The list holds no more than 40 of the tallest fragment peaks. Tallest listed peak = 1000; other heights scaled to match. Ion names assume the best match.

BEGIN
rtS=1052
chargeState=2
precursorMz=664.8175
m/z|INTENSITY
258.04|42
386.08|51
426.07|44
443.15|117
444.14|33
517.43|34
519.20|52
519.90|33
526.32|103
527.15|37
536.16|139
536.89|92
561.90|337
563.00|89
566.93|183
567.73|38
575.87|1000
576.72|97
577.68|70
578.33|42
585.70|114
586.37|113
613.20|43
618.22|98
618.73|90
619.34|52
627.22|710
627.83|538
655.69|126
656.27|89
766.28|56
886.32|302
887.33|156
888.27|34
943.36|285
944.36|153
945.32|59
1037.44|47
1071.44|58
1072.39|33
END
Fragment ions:
| m/z | ion |
|---|---|
| 886.32 | y8 |
| 943.36 | y9 +G |
| 1071.44 | y10 +Q |
| 536.16 | y10 2+ |
| 585.70 | y11 2+ +V |
| 258.04 | b3 +SAV |
| 443.15 | b5 +QG |
| 766.28 | b8 +PPE |
| 1037.44 | b10 +RD |
| 519.20 | b10 2+ |
| 575.87 | b11 2+ +L |
| 627.22 | b12 2+ +C |
| 426.07 | b5-NH3 |
| 655.69 | parent-H2O 2+ |
| 444.14 | b5 13C |
| 887.33 | y8 13C |
| 944.36 | y9 13C |
| 1072.39 | y10 13C |
Hits:
#1 SAVQGPPERDLCG (prob. 99%)
Mods: none | Formula: C54H89N17O20S | Precursor error: +1.1 ppm | Intensity explained: 60% | Bond coverage: 8 of 12 | Observed mass: 1327.620 Da | Peptide ends: one end was not made by the enzyme

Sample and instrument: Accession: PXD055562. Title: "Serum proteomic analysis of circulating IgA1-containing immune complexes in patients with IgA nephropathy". The biological source of the sample is Homo sapiens. The study asks which serum proteins travel with IgA1 in circulating immune complexes in IgA nephropathy. Serum IgA1 from patients and healthy controls was purified and separated by size exclusion chromatography into three molecular forms: immune complexes, polymeric IgA1 and monomeric IgA1. Each form was proteolytically digested and its proteome profiled by LC-MS. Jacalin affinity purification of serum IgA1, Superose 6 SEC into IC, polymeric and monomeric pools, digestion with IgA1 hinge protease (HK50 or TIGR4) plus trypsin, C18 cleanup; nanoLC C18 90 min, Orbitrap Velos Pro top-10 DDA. enzyme=trypsin. MS used: LTQ Orbitrap Velos. Fragment tolerance: 0.5 m/z.